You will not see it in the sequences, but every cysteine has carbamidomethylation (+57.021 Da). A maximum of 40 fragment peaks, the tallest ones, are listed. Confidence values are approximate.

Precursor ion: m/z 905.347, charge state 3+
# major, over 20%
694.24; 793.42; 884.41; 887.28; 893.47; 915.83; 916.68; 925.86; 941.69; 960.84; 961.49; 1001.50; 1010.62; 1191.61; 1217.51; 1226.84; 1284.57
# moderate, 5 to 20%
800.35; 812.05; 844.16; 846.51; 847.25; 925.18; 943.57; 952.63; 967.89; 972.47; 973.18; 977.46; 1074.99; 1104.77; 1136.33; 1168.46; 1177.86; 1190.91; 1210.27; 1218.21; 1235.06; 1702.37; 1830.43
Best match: FAIDS[+79.9663]DFS[+79.9663]DDDDGAAAGPGPSSAAAAR
Chance of being right: 0.55
Precursor neutral mass: 2713.019 Da
Fragment assignments: 884.41 is y10, 887.28 is b16(2+), 915.83 is b17(2+), 1235.06 is b25(2+) or y26-98(2+), 1702.37 is b15, 1830.43 is b17

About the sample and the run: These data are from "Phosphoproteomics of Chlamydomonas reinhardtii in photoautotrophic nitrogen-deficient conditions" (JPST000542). Conditions of this sample: organism: Chlamydomonas reinhardtii; material: cells; genotype: wild type; medium: photoautotrophic, nitrogen-deficient, air with 5% CO2. Peptides were generated by digestion with trypsin. Note that the instrument was LTQ Orbitrap. Fragment m/z values are accurate only to about 0.5.